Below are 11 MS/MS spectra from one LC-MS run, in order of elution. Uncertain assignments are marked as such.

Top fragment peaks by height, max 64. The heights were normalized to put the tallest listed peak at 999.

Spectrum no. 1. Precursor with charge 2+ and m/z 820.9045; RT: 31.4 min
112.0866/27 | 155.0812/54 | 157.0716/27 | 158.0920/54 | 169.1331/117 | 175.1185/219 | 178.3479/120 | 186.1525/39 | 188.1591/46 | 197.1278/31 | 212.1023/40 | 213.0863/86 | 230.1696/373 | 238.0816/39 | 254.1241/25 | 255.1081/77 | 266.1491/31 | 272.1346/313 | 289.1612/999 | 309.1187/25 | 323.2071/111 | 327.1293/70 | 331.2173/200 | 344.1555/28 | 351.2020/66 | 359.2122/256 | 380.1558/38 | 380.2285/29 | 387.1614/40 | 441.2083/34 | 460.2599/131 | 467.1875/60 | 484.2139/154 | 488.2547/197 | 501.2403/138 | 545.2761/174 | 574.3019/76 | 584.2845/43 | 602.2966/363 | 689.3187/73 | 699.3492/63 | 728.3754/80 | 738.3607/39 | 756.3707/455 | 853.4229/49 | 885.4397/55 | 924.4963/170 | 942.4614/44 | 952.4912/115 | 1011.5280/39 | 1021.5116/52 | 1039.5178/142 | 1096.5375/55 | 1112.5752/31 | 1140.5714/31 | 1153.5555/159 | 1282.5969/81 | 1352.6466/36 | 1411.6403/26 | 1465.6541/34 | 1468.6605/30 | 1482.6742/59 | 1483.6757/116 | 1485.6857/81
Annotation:
  175.1185 y1+
  289.1612 y2+
  501.2403 y4+
  689.3187 y6+
  885.4397 y8+
  942.4614 y9+
  1096.5375 y11+
  1153.5555 y12+
  1282.5969 y13+
  359.2122 b1+
  488.2547 b2+
  545.2761 b3+
  602.2966 b4+
  699.3492 b5+
  756.3707 b6+
  853.4229 b7+
  952.4912 b8+
  1039.5178 b9+
  1140.5714 b10+
  1352.6466 b12+
  158.0920 y1-NH3+
  272.1346 y2-NH3+
  387.1614 y3-NH3+
  484.2139 y4-NH3+
  584.2845 b4-H2O+
  738.3607 b6-H2O+
  1021.5116 b9-H2O+
  331.2173 a1+
  460.2599 a2+
  574.3019 a4+
  728.3754 a6+
  924.4963 a8+
  1011.5280 a9+
  1112.5752 a10+
  155.0812 GP internal
  169.1331 PV-CO internal
  197.1278 PV internal
  212.1023 GGP internal
  213.0863 PD internal
  327.1293 PDN internal
  351.2020 PGPV internal
  112.0866 R-NH3 immonium
  230.1696 tag ion
Rank 1: (tmt)-EEGGPGPVSTPDNR
Conf.: high, 99%
Modified residues: a TMT 6/10/11-plex tag on the N-terminus | Elemental formula: C65[13C]4H110N19[15N]O26 | Matched intensity: 85%

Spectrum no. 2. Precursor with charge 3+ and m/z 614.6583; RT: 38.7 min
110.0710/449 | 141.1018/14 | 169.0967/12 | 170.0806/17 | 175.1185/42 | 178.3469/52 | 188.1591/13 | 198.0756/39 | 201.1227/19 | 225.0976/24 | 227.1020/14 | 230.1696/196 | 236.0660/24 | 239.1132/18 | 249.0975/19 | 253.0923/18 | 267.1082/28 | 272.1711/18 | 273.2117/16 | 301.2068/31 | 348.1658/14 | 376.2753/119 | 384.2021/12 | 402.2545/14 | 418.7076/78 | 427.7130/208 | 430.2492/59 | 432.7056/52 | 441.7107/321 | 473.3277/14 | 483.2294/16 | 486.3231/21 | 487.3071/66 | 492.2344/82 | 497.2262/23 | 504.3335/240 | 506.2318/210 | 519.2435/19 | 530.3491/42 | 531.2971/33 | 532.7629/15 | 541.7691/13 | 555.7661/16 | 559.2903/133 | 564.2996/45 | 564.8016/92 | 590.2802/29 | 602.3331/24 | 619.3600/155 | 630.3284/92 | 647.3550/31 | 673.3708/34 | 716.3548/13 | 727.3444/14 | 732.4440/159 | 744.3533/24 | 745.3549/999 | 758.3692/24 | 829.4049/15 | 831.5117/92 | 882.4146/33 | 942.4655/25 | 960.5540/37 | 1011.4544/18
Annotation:
  376.2753 y1+
  504.3335 y2+
  619.3600 y3+
  732.4440 y4+
  831.5117 y5+
  960.5540 y6+
  301.2068 b1+
  430.2492 b2+
  559.2903 b3+
  630.3284 b4+
  745.3549 b5+
  882.4146 b6+
  441.7107 b6++
  1011.4544 b7+
  506.2318 b7++
  555.7661 b8++
  486.3231 y2-H2O+
  487.3071 y2-NH3+
  602.3331 y3-NH3+
  727.3444 b5-H2O+
  432.7056 b6-H2O++
  497.2262 b7-H2O++
  273.2117 a1+
  402.2545 a2+
  531.2971 a3+
  225.0976 DH-CO internal
  239.1132 HE-CO internal
  249.0975 HE-H2O internal
  253.0923 DH internal
  267.1082 HE internal
  110.0710 H immonium
  230.1696 tag ion
Rank 1: (tmt)-AEEADHEVLDQK(tmt)
Conf.: high, 99%
Modified residues: a TMT 6/10/11-plex tag on the N-terminus and a TMT 6/10/11-plex tag on K12 | Elemental formula: C73[13C]8H130N18[15N]2O28 | Matched intensity: 77%

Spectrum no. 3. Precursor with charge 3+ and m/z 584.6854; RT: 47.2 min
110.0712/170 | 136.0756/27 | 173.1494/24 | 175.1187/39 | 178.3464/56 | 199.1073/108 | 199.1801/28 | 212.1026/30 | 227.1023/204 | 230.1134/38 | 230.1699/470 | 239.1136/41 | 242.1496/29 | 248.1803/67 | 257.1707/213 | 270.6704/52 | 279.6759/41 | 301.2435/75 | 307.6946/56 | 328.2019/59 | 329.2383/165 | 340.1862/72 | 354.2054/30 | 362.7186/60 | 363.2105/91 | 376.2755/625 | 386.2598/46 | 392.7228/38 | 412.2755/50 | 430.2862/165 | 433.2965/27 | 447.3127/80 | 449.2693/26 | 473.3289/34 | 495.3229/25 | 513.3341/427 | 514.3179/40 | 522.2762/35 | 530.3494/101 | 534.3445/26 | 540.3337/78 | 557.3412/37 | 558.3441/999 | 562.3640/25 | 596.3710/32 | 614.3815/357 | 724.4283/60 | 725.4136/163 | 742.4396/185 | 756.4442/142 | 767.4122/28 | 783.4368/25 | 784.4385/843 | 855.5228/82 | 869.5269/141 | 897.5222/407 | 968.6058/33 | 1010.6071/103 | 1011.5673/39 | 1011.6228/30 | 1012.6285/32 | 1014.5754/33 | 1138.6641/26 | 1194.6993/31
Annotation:
  376.2755 y1+
  513.3341 y2+
  257.1707 y2++
  614.3815 y3+
  307.6946 y3++
  742.4396 y4+
  855.5228 y5+
  968.6058 y6+
  1194.6993 y8+
  329.2383 b1+
  430.2862 b2+
  558.3441 b3+
  784.4385 b5+
  897.5222 b6+
  1010.6071 b7+
  1138.6641 b8+
  495.3229 y2-H2O+
  596.3710 y3-H2O+
  724.4283 y4-H2O+
  725.4136 y4-NH3+
  362.7186 y4-H2O++
  363.2105 y4-NH3++
  412.2755 b2-H2O+
  540.3337 b3-H2O+
  767.4122 b5-NH3+
  301.2435 a1+
  530.3494 a3+
  756.4442 a5+
  869.5269 a6+
  199.1073 PE-CO internal
  212.1026 TQ-H2O internal
  227.1023 PE internal
  230.1134 TQ internal
  239.1136 TH internal
  242.1496 IQ internal
  340.1862 PEL internal
  110.0712 H immonium
  230.1699 tag ion
Rank 1: (tmt)-VTQPELIQTHK(tmt)
Conf.: high, 99%
Modified residues: a TMT 6/10/11-plex tag on the N-terminus and a TMT 6/10/11-plex tag on K11 | Elemental formula: C73[13C]8H136N18[15N]2O22 | Matched intensity: 87%

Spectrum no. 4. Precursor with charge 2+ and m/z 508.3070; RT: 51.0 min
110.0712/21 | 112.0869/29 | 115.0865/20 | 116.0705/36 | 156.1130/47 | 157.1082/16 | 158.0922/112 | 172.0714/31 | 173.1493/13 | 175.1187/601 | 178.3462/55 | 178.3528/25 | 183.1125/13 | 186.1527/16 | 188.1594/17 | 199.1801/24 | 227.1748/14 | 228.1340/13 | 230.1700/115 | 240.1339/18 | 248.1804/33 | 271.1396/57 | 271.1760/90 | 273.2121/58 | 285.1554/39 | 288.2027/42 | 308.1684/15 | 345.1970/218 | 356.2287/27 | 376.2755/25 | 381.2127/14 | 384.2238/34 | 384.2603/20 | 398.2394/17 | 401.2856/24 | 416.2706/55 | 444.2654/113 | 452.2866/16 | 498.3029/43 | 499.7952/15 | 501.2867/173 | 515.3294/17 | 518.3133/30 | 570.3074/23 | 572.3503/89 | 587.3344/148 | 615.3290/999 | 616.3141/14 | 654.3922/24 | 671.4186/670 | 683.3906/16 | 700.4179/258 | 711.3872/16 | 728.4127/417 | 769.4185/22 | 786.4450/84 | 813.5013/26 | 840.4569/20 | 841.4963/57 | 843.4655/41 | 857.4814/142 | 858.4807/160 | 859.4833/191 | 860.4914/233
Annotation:
  175.1187 y1+
  288.2027 y2+
  401.2856 y3+
  515.3294 y4+
  572.3503 y5+
  671.4186 y6+
  345.1970 b1+
  444.2654 b2+
  501.2867 b3+
  615.3290 b4+
  728.4127 b5+
  841.4963 b6+
  157.1082 y1-H2O+
  158.0922 y1-NH3+
  271.1760 y2-NH3+
  384.2603 y3-NH3+
  498.3029 y4-NH3+
  654.3922 y6-NH3+
  711.3872 b5-NH3+
  416.2706 a2+
  587.3344 a4+
  700.4179 a5+
  813.5013 a6+
  499.7952 precursor-NH3++
  172.0714 GN internal
  199.1801 LL-CO internal
  227.1748 LL internal
  228.1340 NL internal
  271.1396 VGN internal
  285.1554 GNL internal
  384.2238 VGNL internal
  398.2394 GNLL internal
  112.0869 R-NH3 immonium
  230.1700 tag ion
Rank 1: (tmt)-DVGNLLR
Conf.: high, 99%
Modified residues: a TMT 6/10/11-plex tag on the N-terminus | Elemental formula: C41[13C]4H79N12[15N]O13 | Matched intensity: 76%

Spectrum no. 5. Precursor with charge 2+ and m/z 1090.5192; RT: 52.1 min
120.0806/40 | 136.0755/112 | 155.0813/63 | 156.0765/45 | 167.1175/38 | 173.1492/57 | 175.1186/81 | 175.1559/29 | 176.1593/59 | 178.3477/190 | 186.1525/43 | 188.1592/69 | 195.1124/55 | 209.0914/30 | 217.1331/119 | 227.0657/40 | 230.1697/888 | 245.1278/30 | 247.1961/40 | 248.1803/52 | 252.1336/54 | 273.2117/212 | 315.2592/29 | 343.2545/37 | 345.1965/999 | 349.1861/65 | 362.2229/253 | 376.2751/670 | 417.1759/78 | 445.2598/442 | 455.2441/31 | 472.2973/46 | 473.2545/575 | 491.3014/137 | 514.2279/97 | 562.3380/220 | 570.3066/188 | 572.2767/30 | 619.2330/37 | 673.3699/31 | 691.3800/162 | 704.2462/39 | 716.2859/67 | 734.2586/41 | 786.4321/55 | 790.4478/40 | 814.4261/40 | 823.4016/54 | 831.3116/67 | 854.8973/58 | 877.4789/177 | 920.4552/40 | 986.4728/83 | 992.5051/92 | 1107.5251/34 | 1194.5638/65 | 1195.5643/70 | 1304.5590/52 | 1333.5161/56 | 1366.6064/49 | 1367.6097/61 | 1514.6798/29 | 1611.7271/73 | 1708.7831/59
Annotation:
  376.2751 y1+
  491.3014 y2+
  562.3380 y3+
  691.3800 y4+
  790.4478 y5+
  877.4789 y6+
  992.5051 y7+
  1107.5251 y8+
  1194.5638 y9+
  1366.6064 y11+
  345.1965 b1+
  473.2545 b2+
  570.3066 b3+
  814.4261 b5+
  986.4728 b7+
  673.3699 y4-H2O+
  455.2441 b2-H2O+
  445.2598 a2+
  786.4321 a5+
  167.1175 PP-CO internal
  195.1124 PP internal
  217.1331 PF-CO internal
  245.1278 PF internal
  417.1759 PFGD internal
  514.2279 PPFGD internal
  619.2330 PFGDSD internal
  120.0806 F immonium
  230.1697 tag ion
  1195.5643 y9+ iso1
  1367.6097 y11+ iso1
Rank 1: (tmt)-DQPPFGDSDDSVEADK(tmt)
Conf.: high, 99%
Modified residues: a TMT 6/10/11-plex tag on the N-terminus and a TMT 6/10/11-plex tag on K16 | Elemental formula: C87[13C]8H144N20[15N]2O36 | Matched intensity: 71%

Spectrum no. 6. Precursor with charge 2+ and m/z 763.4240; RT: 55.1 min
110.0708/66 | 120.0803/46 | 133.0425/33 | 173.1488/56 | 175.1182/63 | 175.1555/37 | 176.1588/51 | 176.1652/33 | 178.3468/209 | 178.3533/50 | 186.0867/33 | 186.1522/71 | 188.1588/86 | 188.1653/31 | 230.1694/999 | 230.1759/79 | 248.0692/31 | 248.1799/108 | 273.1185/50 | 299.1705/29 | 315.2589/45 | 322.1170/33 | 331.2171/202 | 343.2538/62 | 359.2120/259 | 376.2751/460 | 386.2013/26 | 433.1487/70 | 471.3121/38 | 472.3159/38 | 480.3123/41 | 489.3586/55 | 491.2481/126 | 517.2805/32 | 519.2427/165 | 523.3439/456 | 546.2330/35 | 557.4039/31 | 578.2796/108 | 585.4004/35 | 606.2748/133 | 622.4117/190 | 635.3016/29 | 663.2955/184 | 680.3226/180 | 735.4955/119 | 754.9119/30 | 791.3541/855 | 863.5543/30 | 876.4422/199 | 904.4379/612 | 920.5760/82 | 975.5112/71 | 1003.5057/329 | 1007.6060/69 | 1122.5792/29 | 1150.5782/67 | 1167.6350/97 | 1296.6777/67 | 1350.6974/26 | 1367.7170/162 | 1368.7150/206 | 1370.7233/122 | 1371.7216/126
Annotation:
  376.2751 y1+
  523.3439 y2+
  622.4117 y3+
  735.4955 y4+
  863.5543 y5+
  920.5760 y6+
  1007.6060 y7+
  1167.6350 y8+
  359.2120 b1+
  519.2427 b2+
  606.2748 b3+
  663.2955 b4+
  791.3541 b5+
  904.4379 b6+
  1003.5057 b7+
  1150.5782 b8+
  331.2171 a1+
  491.2481 a2+
  578.2796 a3+
  635.3016 a4+
  876.4422 a6+
  975.5112 a7+
  1122.5792 a8+
  754.9119 precursor-NH3++
  186.0867 GQ internal
  248.0692 C(cam)S internal
  273.1185 SGQ internal
  299.1705 GQL internal
  386.2013 SGQL internal
  433.1487 C(cam)SGQ internal
  120.0803 F immonium
  133.0425 C(cam) immonium
  230.1694 tag ion
Rank 1: (tmt)-EC(cam)SGQLVFK(tmt)
Conf.: high, 99%
Modified residues: a TMT 6/10/11-plex tag on the N-terminus, carbamidomethylation on C2 and a TMT 6/10/11-plex tag on K9 | Elemental formula: C62[13C]8H114N14[15N]2O19S | Matched intensity: 73%

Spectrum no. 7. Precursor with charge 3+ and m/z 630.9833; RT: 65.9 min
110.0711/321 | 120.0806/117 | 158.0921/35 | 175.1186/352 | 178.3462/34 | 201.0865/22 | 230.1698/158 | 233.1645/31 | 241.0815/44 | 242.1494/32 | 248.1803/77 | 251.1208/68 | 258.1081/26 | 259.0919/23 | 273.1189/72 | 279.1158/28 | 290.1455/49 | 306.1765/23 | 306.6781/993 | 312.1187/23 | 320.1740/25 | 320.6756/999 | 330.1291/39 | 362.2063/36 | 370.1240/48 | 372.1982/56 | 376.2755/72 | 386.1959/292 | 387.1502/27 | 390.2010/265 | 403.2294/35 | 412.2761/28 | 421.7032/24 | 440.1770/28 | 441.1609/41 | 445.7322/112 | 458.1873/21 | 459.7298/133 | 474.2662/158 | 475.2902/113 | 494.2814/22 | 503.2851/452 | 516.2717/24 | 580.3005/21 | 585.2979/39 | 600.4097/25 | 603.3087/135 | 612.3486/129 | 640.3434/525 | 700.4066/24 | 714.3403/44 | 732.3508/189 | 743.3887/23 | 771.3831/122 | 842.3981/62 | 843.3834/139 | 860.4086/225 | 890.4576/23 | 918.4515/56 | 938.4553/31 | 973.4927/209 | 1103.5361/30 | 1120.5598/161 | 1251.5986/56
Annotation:
  175.1186 y1+
  290.1455 y2+
  403.2294 y3+
  474.2662 y4+
  603.3087 y5+
  732.3508 y6+
  860.4086 y7+
  973.4927 y8+
  1120.5598 y9+
  1251.5986 y10+
  390.2010 b1+
  503.2851 b2+
  640.3434 b3+
  320.6756 b3++
  771.3831 b4+
  386.1959 b4++
  918.4515 b5+
  459.7298 b5++
  516.2717 b6++
  580.3005 b7++
  158.0921 y1-NH3+
  273.1189 y2-NH3+
  585.2979 y5-H2O+
  714.3403 y6-H2O+
  842.3981 y7-H2O+
  843.3834 y7-NH3+
  421.7032 y7-H2O++
  1103.5361 y9-NH3+
  362.2063 a1+
  475.2902 a2+
  612.3486 a3+
  743.3887 a4+
  890.4576 a5+
  201.0865 EA internal
  241.0815 EE-H2O internal
  242.1494 LQ internal
  251.1208 MF-CO internal
  258.1081 QE internal
  259.0919 EE internal
  279.1158 MF internal
  312.1187 EEA-H2O internal
  330.1291 EEA internal
  387.1502 QEE internal
  458.1873 QEEA internal
  110.0711 H immonium
  120.0806 F immonium
  230.1698 tag ion
Rank 1: (tmt)-C(cam)LHMFLQEEAIDR
Conf.: high, 99%
Modified residues: a TMT 6/10/11-plex tag on the N-terminus and carbamidomethylation on C1 | Elemental formula: C79[13C]4H132N21[15N]O24S2 | Matched intensity: 79%

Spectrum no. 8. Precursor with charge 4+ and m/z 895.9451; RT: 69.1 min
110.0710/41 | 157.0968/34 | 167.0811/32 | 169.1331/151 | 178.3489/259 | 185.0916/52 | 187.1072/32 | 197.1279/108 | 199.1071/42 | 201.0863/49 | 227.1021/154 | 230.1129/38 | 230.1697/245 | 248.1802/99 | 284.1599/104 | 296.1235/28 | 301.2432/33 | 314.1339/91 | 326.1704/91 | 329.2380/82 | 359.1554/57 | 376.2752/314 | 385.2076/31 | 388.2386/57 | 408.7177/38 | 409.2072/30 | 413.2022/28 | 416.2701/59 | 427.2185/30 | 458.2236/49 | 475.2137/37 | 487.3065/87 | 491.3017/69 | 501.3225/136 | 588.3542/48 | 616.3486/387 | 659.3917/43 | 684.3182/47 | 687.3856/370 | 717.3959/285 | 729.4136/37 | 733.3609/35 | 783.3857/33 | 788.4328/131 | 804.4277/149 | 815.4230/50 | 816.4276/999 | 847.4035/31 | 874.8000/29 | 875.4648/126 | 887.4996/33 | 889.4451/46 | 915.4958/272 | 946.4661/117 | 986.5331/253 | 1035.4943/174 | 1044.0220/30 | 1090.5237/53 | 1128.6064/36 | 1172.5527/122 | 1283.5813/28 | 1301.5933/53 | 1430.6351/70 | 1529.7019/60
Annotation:
  376.2752 y1+
  491.3017 y2+
  717.3959 y4+
  804.4277 y5+
  875.4648 y6+
  1035.4943 y7+
  1172.5527 y8+
  1301.5933 y9+
  1430.6351 y10+
  1529.7019 y11+
  329.2380 b1+
  416.2701 b2+
  487.3065 b3+
  616.3486 b4+
  687.3856 b5+
  816.4276 b6+
  915.4958 b7+
  986.5331 b8+
  1283.5813 y9-H2O+
  301.2432 a1+
  588.3542 a4+
  659.3917 a5+
  788.4328 a6+
  887.4996 a7+
  157.0968 SP-CO internal
  167.0811 SP-H2O internal
  169.1331 PV-CO internal
  185.0916 SP internal
  187.1072 VS internal
  197.1279 PV internal
  199.1071 PE-CO internal
  201.0863 AE internal
  227.1021 PE internal
  230.1129 TQ internal
  284.1599 PVS internal
  296.1235 SPE-H2O internal
  314.1339 SPE internal
  326.1704 PEV internal
  359.1554 TQE internal
  413.2022 VSPE internal
  427.2185 PEVT internal
  458.2236 EVTQ internal
  684.3182 PEVTQE internal
  110.0710 H immonium
  230.1697 tag ion
Rank 1: (tmt)-VSAEAEVAPVSPEVTQEVVEEHC(cam)ASPEDK(tmt)
Conf.: high, 99%
Modified residues: a TMT 6/10/11-plex tag on the N-terminus, carbamidomethylation on C23 and a TMT 6/10/11-plex tag on K29 | Elemental formula: C147[13C]8H248N36[15N]2O56S | Matched intensity: 83%

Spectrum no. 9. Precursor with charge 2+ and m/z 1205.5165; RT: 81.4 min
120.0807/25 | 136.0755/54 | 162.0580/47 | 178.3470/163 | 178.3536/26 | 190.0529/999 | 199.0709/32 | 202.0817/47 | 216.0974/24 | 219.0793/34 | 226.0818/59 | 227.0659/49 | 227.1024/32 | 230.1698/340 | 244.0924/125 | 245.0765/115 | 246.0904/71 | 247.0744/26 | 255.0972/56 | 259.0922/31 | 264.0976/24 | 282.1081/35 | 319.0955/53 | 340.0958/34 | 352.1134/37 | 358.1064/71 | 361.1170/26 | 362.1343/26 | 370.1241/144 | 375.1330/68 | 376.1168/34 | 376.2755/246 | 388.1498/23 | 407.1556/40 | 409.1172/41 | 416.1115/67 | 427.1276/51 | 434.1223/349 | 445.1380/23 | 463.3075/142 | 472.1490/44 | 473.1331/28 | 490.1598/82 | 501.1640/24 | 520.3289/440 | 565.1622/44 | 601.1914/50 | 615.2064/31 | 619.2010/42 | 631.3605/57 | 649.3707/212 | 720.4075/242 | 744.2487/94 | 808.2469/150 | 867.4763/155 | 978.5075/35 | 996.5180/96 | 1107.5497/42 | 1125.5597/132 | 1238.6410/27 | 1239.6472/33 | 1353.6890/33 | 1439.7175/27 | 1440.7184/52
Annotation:
  376.2755 y1+
  463.3075 y2+
  520.3289 y3+
  649.3707 y4+
  720.4075 y5+
  867.4763 y6+
  996.5180 y7+
  1125.5597 y8+
  1238.6410 y9+
  1439.7175 y11+
  190.0529 b1+
  319.0955 b2+
  434.1223 b3+
  565.1622 b4+
  808.2469 b6+
  631.3605 y4-H2O+
  978.5075 y7-H2O+
  1107.5497 y8-H2O+
  255.0972 b2-CH4SO+
  370.1241 b3-CH4SO+
  416.1115 b3-H2O+
  501.1640 b4-CH4SO+
  615.2064 b5-CH4SO+
  744.2487 b6-CH4SO+
  162.0580 a1+
  202.0817 SN internal
  216.0974 NE-CO internal
  219.0793 DM-CO internal
  226.0818 NE-H2O internal
  227.0659 ED-H2O internal
  244.0924 NE internal
  245.0765 ED internal
  246.0904 MN internal
  247.0744 DM internal
  259.0922 EE internal
  358.1064 EDM-H2O internal
  361.1170 DMN internal
  375.1330 MNE internal
  376.1168 EDM internal
  407.1556 NEY internal
  490.1598 EDMN internal
  120.0807 F immonium
  136.0755 Y immonium
  230.1698 tag ion
  1239.6472 y9+ iso1
Rank 1: (ac)-M(ox)EDMNEYSNIEEFAEGSK(tmt)
Conf.: high, 99%
Modified residues: acetylation on the N-terminus, oxidation on M1 and a TMT 6/10/11-plex tag on K18 | Elemental formula: C98[13C]4H153N22[15N]O40S2 | Matched intensity: 87%

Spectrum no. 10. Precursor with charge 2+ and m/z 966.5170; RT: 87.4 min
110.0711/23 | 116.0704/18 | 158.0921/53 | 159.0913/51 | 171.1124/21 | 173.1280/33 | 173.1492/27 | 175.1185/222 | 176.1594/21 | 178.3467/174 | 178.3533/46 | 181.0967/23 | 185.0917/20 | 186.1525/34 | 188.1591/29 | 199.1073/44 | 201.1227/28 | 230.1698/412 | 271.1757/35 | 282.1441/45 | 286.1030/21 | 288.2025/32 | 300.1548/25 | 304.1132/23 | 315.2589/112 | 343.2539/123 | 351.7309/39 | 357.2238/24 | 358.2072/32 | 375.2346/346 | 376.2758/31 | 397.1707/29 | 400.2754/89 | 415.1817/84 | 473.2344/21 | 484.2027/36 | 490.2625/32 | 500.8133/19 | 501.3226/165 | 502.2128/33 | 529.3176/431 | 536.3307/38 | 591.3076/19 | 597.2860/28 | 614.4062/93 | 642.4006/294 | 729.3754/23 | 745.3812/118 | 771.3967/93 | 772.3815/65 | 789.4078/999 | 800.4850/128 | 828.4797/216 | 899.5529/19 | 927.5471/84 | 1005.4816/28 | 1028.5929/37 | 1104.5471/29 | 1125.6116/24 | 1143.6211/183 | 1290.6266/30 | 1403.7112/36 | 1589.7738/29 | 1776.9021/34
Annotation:
  175.1185 y1+
  288.2025 y2+
  375.2346 y3+
  490.2625 y4+
  591.3076 y5+
  789.4078 y7+
  1005.4816 y9+
  1104.5471 y10+
  1290.6266 y11+
  1403.7112 y12+
  1589.7738 y14+
  343.2539 b1+
  400.2754 b2+
  529.3176 b3+
  642.4006 b4+
  828.4797 b5+
  927.5471 b6+
  1028.5929 b7+
  1143.6211 b8+
  158.0921 y1-NH3+
  271.1757 y2-NH3+
  357.2238 y3-H2O+
  358.2072 y3-NH3+
  473.2344 y4-NH3+
  771.3967 y7-H2O+
  772.3815 y7-NH3+
  1125.6116 b8-H2O+
  315.2589 a1+
  501.3226 a3+
  614.4062 a4+
  800.4850 a5+
  899.5529 a6+
  171.1124 PT-CO internal
  173.1280 VT-CO internal
  181.0967 PT-H2O internal
  199.1073 PT internal
  201.1227 VT internal
  282.1441 GEL-H2O internal
  286.1030 TDS-H2O internal
  300.1548 GEL internal
  304.1132 TDS internal
  415.1817 TDPT internal
  502.2128 PTTDS internal
  159.0913 W immonium
  230.1698 tag ion
Rank 1: (tmt)-LGELWVTDPTTDSLR
Conf.: high, 99%
Modified residues: a TMT 6/10/11-plex tag on the N-terminus | Elemental formula: C83[13C]4H139N20[15N]O28 | Matched intensity: 86%

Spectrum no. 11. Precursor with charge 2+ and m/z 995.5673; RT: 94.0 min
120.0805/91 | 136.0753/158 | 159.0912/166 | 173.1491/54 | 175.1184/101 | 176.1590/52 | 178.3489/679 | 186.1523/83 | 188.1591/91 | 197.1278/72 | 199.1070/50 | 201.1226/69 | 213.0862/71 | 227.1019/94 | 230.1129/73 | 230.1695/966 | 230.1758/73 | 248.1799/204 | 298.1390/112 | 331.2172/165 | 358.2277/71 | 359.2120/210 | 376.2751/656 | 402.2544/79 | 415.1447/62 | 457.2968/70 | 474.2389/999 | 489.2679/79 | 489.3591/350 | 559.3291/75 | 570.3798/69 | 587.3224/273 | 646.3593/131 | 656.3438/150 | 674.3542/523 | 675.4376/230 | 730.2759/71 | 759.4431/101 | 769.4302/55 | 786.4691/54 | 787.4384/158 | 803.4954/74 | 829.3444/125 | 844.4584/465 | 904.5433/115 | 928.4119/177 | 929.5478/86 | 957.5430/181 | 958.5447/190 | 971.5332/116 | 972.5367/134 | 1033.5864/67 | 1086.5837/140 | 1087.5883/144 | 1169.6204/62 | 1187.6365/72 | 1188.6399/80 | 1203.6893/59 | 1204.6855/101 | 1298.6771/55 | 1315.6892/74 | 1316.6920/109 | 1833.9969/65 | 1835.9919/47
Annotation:
  376.2751 y1+
  489.3591 y2+
  675.4376 y3+
  803.4954 y4+
  904.5433 y5+
  1033.5864 y6+
  1203.6893 y8+
  359.2120 b1+
  474.2389 b2+
  587.3224 b3+
  674.3542 b4+
  787.4384 b5+
  844.4584 b6+
  957.5430 b7+
  1086.5837 b8+
  1187.6365 b9+
  1315.6892 b10+
  786.4691 y4-NH3+
  656.3438 b4-H2O+
  769.4302 b5-H2O+
  1169.6204 b9-H2O+
  331.2172 a1+
  559.3291 a3+
  646.3593 a4+
  759.4431 a5+
  929.5478 a7+
  201.1226 LS internal
  230.1129 TQ internal
  159.0912 W immonium
  230.1695 tag ion
  958.5447 b7+ iso1
  1087.5883 b8+ iso1
  1188.6399 b9+ iso1
  1316.6920 b10+ iso1
Rank 1: (tmt)-EDLSLGLETQWLK(tmt)
Conf.: low, 50%
Other candidates: (tmt)-EDISLGLETQWLK(tmt) (low, 50%)
The sequence fits with Ile and with Leu.

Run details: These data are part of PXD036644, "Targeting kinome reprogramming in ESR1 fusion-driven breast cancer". Species listed for the study: Homo sapiens and Mus musculus. The study profiles proteome, phosphoproteome and enriched kinome of estrogen receptor-positive breast cancer patient-derived xenograft tumors, including ESR1 fusion-driven models, to find kinase reprogramming that could be targeted. Tumors were compared in multiplexed TMT experiments with deep fractionation and by targeted kinobead assays. The sample: material: patient-derived xenograft tumor; clinical group: ER-positive breast cancer; fraction: 04. Peptides were generated by digestion with trypsin. Mass spectrometer LTQ Orbitrap, fragmentation HCD.